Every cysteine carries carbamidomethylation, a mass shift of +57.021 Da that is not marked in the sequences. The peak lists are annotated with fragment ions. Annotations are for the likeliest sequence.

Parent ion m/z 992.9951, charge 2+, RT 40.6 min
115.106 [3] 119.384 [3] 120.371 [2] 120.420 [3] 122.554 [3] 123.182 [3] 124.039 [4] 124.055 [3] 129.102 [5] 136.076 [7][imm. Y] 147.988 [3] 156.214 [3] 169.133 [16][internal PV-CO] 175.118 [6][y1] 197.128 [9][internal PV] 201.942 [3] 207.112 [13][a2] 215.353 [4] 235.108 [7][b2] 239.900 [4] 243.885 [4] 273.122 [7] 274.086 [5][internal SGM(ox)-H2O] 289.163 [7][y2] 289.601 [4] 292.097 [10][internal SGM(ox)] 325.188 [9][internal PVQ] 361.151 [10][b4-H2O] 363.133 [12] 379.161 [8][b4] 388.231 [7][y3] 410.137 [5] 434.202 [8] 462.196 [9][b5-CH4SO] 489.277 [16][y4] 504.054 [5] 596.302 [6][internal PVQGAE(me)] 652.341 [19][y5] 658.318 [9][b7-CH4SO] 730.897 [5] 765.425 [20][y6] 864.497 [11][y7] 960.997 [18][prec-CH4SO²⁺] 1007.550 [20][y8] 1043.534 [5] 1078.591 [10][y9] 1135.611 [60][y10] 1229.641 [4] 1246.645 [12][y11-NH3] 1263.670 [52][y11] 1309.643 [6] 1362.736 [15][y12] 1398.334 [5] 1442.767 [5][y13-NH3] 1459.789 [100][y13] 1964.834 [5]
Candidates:
1) AYSGM(ox)PVQGAE(me)VLYTVNR [90%]
Modified residues: oxidation on M5 and methylation on E11; Theoretical neutral mass: 1983.9724 Da; Backbone bonds with an ion: 15 of 17; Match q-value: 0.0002; Neutral mass: 1983.976 Da; Order taken from the database: A1-Y2, S3-G4

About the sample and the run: Species of origin: Prevotella intermedia ATCC 25611 = DSM 20706. Recorded for this sample: strain: ATCC 25611; medium: brain-heart infusion and tryptic soy broth with hemin, vitamin K and cysteine; time: 24 h growth. The protease used was trypsin. What were the spectra measured on? Orbitrap Fusion Lumos.